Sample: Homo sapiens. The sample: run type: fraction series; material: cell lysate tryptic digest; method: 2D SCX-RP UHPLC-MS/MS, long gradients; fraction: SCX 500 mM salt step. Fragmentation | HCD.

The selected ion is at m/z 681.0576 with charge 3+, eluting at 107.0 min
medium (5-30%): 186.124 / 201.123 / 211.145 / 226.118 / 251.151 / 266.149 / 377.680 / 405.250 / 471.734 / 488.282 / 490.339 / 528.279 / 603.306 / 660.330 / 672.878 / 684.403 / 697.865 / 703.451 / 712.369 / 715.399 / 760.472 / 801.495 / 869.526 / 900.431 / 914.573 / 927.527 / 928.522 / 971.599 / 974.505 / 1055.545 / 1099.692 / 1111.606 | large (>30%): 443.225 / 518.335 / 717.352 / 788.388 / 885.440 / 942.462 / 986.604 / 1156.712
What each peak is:
y4+ 488.282
y5+ 603.306
y6+ 660.330
y7+ 717.352
y8+ 788.388
y9+ 885.440
y9++ 443.225
y10+ 942.462
y10++ 471.734
y11+ 1055.545
y11++ 528.279
y19++ 928.522
b2+ 186.124
b7+ 703.451
b10+ 986.604
b11+ 1099.692
b12+ 1156.712
b3-NH3+ 266.149
b9-H2O+ 869.526
int(PL) 211.145
int(GPA) 226.118
int(PPPL) 405.250
int(PPPLL) 518.335
Top candidate: GKPPPLLPSVLGPAGGDREAL
Reliability: 99%
Competing matches: -
Modified residues: none
Monoisotopic mass: 2040.1368 Da
Precursor mass error: +6.9 ppm
Explained intensity: 82%
Source protein: Ribonucleoprotein PTB-binding 1 (RAVER1, Q8IY67)
Position in protein: 433-453